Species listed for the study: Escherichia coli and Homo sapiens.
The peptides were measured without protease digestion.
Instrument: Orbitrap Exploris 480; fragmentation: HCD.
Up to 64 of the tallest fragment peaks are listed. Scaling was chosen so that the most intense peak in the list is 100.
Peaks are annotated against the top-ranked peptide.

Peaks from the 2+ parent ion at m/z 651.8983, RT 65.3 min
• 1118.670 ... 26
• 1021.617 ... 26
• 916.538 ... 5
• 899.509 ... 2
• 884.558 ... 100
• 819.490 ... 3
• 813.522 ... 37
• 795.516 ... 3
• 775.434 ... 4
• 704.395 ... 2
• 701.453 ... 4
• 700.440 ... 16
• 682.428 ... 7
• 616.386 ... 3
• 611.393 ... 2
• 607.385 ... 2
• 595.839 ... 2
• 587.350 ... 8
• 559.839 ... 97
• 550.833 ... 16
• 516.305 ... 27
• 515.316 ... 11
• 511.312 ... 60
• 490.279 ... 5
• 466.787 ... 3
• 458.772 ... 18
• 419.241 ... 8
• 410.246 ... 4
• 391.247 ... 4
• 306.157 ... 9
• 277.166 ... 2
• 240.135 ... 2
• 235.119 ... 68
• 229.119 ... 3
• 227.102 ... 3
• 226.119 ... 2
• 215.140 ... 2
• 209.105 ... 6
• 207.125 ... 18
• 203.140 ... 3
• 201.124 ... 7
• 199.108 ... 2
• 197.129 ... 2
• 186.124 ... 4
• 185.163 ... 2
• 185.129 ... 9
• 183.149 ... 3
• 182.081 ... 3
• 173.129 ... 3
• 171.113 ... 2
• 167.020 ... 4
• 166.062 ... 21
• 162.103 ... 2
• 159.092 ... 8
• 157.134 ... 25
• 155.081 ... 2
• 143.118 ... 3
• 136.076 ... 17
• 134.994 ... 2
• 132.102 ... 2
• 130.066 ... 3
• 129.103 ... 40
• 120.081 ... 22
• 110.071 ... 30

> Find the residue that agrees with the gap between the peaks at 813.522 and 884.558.
The separation is 71.036, consistent with alanine (A) at residue mass 71.037.

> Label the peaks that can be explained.
110.071 H immonium, 157.134 a2, 185.129 b2, 201.124 internal LD-CO, 203.140 y2, 207.125 internal PH-CO, 209.105 internal HA, 229.119 internal LD, 235.119 internal PH, 306.157 internal PHA, 391.247 a4, 419.241 b4, 490.279 b5, 511.312 y9^2, 550.833 b10^2, 559.839 y10^2, 587.350 y5, 616.386 y11^2, 682.428 y6-H2O, 700.440 y6, 795.516 y7-H2O, 813.522 y7, 884.558 y8, 1021.617 y9, 1118.670 y10

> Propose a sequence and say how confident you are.
ALPHAILRLDLA (firm, 99%)

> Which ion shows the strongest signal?
m/z 884.558 is identified as y8, representing the last 8 residues (AILRLDLA), charge 1+.

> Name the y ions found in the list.
y2, y5, y6, y7, y8, y9, y10 and y11.